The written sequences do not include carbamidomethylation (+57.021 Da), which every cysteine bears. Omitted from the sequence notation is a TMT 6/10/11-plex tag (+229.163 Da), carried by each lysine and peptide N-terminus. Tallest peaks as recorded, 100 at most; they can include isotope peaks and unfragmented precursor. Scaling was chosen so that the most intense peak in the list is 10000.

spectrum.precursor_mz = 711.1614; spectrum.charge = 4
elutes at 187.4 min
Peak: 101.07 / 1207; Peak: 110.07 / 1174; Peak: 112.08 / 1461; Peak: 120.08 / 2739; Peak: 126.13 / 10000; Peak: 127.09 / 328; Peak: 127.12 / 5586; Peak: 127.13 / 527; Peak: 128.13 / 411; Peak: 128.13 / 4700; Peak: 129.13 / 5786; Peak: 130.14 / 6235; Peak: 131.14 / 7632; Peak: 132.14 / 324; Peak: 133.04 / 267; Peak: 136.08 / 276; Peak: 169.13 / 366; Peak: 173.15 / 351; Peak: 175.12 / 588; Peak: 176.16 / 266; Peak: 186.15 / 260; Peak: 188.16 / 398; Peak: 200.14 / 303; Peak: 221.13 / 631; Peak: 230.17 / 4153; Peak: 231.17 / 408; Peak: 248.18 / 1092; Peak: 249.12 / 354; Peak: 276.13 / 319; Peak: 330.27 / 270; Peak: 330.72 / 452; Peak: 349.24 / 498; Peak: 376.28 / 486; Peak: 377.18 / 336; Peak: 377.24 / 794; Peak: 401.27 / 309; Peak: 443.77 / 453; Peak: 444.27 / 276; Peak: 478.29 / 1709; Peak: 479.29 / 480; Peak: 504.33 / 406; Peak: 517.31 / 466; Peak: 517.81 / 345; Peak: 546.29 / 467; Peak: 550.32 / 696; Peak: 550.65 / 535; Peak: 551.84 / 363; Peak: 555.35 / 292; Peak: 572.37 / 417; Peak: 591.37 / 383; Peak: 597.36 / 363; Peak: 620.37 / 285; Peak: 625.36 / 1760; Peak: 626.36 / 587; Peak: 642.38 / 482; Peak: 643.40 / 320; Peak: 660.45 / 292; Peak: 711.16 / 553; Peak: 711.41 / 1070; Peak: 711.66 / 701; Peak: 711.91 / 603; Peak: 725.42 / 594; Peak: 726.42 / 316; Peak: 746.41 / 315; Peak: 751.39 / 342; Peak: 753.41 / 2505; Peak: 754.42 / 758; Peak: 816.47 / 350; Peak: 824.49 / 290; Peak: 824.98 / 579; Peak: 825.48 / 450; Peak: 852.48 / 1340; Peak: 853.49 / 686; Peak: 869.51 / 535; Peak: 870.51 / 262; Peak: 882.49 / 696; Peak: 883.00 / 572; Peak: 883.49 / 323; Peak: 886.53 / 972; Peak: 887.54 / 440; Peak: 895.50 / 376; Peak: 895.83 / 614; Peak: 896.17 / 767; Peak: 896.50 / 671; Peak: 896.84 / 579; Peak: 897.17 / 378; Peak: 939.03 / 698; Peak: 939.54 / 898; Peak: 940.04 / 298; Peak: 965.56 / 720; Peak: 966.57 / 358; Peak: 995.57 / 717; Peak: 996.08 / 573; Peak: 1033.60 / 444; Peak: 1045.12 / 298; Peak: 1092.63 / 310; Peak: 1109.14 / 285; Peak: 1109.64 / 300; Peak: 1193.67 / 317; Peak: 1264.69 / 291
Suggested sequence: FTFQVLIDEKEFPEAKGR
Match confidence: very strong
Calculated mass: 2840.6045 Da
Error: +4.2 ppm
Matched intensity: 84%
Protein's organism: Mus musculus
Precursor neutral mass: 2840.616 Da
Order taken from the database: E9-E11, P13-E14, A15-G17
Ion assignments:
mz,ion
175.12,y1 +R
330.72,y4²⁺ +AKG
886.53,y6 +PE
443.77,y6²⁺
1033.60,y7 +F
517.31,y7²⁺
824.98,y10²⁺ +EKE
550.32,y10³⁺
882.49,y11²⁺ +D
939.03,y12²⁺ +I
995.57,y13²⁺ +L
1045.12,y14²⁺ +V
1109.14,y15²⁺ +Q
377.24,b1 +F
478.29,b2 +T
625.36,b3 +F
753.41,b4 +Q
852.48,b5 +V
965.56,b6 +L
1193.67,b8 +ID
572.37,y3-NH3
643.40,y4-NH3
869.51,y6-NH3
816.47,y10-NH3²⁺
349.24,a1
597.36,a3
725.42,a4
824.49,a5
711.16,precursor⁴⁺
221.13,internal-TF-CO
249.12,internal-TF
276.13,internal-FQ
101.07,imm. Q
120.08,imm. F
230.17,whole tag
126.13,reporter ion
127.12,reporter ion
127.13,reporter ion
128.13,reporter ion
128.13,reporter ion
129.13,reporter ion
130.14,reporter ion
131.14,reporter ion
132.14,reporter ion 13C
231.17,whole tag 13C
444.27,y6²⁺ 13C
479.29,b2 13C
517.81,y7²⁺ 13C
550.65,y10³⁺ 13C
626.36,b3 13C
711.41,precursor⁴⁺ 13C
711.66,precursor⁴⁺ 13C2
711.91,precursor⁴⁺ 13C3
726.42,a4 13C
754.42,b4 13C
825.48,y10²⁺ 13C
853.49,b5 13C
870.51,y6-NH3 13C
883.00,y11²⁺ 13C
883.49,y11²⁺ 13C2
939.54,y12²⁺ 13C
940.04,y12²⁺ 13C2
966.57,b6 13C
996.08,y13²⁺ 13C
1109.64,y15²⁺ 13C

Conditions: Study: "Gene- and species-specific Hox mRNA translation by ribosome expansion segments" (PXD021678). Sampled organism(s): Mus musculus. Recorded for this sample: strain: C3H/10T1/2; material: cell lysate; extract: 4xS1m aptamer RNA pulldown, RNase A eluate. Digest: trypsin. The fragmentation method was HCD, and the measurements were made on LTQ Orbitrap Elite.